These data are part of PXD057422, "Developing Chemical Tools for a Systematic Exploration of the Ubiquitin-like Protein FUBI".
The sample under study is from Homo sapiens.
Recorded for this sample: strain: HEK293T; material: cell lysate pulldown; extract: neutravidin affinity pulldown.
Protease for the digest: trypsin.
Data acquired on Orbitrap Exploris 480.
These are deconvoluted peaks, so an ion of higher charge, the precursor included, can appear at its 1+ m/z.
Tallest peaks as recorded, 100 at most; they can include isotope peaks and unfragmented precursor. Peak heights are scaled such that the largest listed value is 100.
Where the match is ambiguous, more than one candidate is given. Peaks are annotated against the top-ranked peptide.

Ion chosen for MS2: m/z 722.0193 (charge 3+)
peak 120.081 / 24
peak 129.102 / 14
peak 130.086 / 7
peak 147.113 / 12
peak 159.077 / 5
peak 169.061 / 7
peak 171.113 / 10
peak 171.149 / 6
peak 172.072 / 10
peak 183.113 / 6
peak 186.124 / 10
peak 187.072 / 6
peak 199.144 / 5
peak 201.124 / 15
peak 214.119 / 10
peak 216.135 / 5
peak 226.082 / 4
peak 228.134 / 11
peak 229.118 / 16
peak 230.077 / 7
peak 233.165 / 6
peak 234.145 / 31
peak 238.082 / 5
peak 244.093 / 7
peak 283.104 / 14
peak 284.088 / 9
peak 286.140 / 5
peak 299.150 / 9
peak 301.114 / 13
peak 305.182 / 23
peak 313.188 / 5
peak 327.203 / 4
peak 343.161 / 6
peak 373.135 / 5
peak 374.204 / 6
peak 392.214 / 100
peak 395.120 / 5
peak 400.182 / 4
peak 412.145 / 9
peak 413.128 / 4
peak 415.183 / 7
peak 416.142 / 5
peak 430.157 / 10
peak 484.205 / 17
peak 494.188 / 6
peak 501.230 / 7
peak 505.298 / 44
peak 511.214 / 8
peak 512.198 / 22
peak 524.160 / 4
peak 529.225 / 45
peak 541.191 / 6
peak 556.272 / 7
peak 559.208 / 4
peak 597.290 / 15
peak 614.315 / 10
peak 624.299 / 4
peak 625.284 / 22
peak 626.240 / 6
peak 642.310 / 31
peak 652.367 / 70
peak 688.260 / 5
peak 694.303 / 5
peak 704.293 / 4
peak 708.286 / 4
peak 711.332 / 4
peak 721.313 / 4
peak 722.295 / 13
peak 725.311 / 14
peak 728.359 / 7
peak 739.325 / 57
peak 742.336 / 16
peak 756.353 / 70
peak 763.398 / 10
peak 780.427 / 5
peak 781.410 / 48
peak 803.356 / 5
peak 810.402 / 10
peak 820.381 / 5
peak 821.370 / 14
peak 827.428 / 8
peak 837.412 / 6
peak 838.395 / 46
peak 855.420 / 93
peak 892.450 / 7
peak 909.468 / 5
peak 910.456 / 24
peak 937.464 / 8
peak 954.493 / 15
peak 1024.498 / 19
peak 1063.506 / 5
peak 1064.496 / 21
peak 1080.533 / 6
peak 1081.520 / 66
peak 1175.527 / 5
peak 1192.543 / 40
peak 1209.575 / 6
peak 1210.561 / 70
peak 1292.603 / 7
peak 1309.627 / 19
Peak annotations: imm. F 120.08 | y1-18 129.10 | y1-17 130.09 | y1 147.11 | int(SA) 159.08 | int(GE-18) 169.06 | b2 171.11 | int(VV-28) 171.15 | int(GN) 172.07 | int(IS-18) 183.11 | int(NV-28) 186.12 | int(GE) 187.07 | int(VV) 199.14 | int(IS) 201.12 | int(NV) 214.12 | y2-18 216.14 | int(NE-18) 226.08 | int(NI) 228.13 | int(VE) 229.12 | int(DN) 230.08 | y2 234.15 | int(NE) 244.09 | int(EGN-18) 283.10 | int(VEG) 286.14 | int(EGN) 301.11 | y3 305.18 | int(NVV) 313.19 | int(INV) 327.20 | int(DNI) 343.16 | int(NEQ(deam)) 373.14 | y4-18 374.20 | y4 392.21 | int(VEGN) 400.18 | b4 415.18 | int(GEDN) 416.14 | int(EGNE) 430.16 | a5 501.23 | y5 505.30 | b5-18 511.21 | b5-17 512.20 | b5 529.23 | a6 614.32 | b6-18 624.30 | b6-17 625.28 | b6 642.31 | y6 652.37 | a7 728.36 | b7-17 739.33 | b7 756.35 | y7-18 763.40 | y7 781.41 | a8 827.43 | b8-18 837.41 | b8-17 838.40 | b8 855.42 | y8-18 892.45 | y8 910.46 | b9-17 937.46 | b9 954.49 | y9 1024.50 | y10-18 1063.51 | y10-17 1064.50 | y10 1081.52 | y11-18 1192.54 | y11 1210.56 | y12-17 1292.60 | y12 1309.63
Peptide call: LGEDNINVVEGNEQ(deam)FISASK [strong, 85%]; or LGEDNINVVEGN(deam)EQFISASK [very weak, 10%]
Too few site-determining ions to place the modification firmly.
Modifications: deamidation on Q14 | Formula: C92H146N24O36 | Calculated mass: 2163.0332 Da | Precursor error: +1.3 ppm | Protein: Serine protease 1 (PRSS1, P00760) | Protein's organism: Bos taurus | Observed mass: 2163.036 Da | Residues whose order the peaks leave open: L1-G2, E3-D4